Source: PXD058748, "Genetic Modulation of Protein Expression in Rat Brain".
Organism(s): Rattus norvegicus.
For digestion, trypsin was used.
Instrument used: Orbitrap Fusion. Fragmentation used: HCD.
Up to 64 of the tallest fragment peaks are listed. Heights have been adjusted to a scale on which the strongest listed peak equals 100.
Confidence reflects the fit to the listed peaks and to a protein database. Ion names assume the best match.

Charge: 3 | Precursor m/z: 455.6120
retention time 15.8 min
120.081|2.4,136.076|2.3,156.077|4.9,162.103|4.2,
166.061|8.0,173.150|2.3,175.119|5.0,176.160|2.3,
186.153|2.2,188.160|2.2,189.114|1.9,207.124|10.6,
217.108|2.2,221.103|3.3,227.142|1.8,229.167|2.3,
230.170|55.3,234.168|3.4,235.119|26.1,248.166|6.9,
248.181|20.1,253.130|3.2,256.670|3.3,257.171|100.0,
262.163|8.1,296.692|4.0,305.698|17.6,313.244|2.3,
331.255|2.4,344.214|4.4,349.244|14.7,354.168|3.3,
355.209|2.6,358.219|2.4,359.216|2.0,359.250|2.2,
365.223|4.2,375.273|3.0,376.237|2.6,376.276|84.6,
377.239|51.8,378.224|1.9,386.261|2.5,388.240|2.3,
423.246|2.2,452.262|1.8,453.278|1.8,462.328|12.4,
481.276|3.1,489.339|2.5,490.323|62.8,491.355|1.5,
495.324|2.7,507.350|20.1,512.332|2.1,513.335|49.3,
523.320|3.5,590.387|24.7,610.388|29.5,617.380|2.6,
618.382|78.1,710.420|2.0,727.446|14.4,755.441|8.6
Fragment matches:
* 376.276 = y1
* 513.335 = y2
* 257.171 = y2 2+
* 610.388 = y3
* 305.698 = y3 2+
* 377.239 = b1
* 490.323 = b2
* 618.382 = b3
* 755.441 = b4
* 378.224 = b4 2+
* 359.250 = y1-NH3
* 495.324 = y2-H2O
* 349.244 = a1
* 462.328 = a2
* 590.387 = a3
* 727.446 = a4
* 207.124 = HP-CO internal
* 235.119 = HP internal
* 120.081 = imm. F
* 230.170 = tag ion
Peptide matches:
* [TMT6plex]-FLQHPHK[TMT6plex] [95%]
Mods: a TMT 6/10/11-plex tag on the N-terminus and a TMT 6/10/11-plex tag on K7
Molecular formula: C59[13C]8H103N15[15N]2O13
Precursor mass error: +0.8 ppm
Backbone bonds with an ion: 6 of 6
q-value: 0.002
Observed mass: 1363.814 Da